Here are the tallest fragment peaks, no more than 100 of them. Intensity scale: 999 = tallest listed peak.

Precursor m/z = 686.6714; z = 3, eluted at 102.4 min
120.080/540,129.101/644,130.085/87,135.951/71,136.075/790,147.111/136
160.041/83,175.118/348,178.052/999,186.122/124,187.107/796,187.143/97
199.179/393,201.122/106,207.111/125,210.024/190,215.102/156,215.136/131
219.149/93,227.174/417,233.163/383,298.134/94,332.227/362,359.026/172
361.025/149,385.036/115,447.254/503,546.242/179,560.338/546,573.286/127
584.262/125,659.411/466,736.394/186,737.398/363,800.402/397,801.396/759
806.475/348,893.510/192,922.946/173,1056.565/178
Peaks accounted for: 147.111 = y1 +K, 332.227 = y3 +GK, 447.254 = y4 +D, 560.338 = y5 +I, 659.411 = y6 +V, 806.475 = y7 +F, 893.510 = y8 +S, 1056.565 = y9 +Y, 215.102 = b2 +DV, 573.286 = b5 +TKE, 129.101 = y1-H2O, 130.085 = y1-NH3, 298.134 = b3-H2O, 187.107 = a2, 186.122 = int GK, 201.122 = int VT, 120.080 = imm(F), 136.075 = imm(Y)
Suggested sequence: DVTKEDQGEYSFVIDGKK - high
Mods: none
Elemental formula: C90H140N22O33
Backbone bonds with an ion: 10 of 17
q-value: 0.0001
Taxon: Homo sapiens
Neutral mass: 2056.992 Da
Residues the ladder does not order: D1-V2, T3-E5, D6-E9, G16-K17

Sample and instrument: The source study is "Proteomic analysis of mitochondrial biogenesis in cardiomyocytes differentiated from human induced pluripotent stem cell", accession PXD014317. Organisms in this study: Homo sapiens and Mus musculus. Experimental condition: material: iPSC-derived cardiomyocytes; time: day 115 of differentiation; extract: mitochondria-enriched protein extract. Protease for the digest: trypsin. Data acquired on Q Exactive.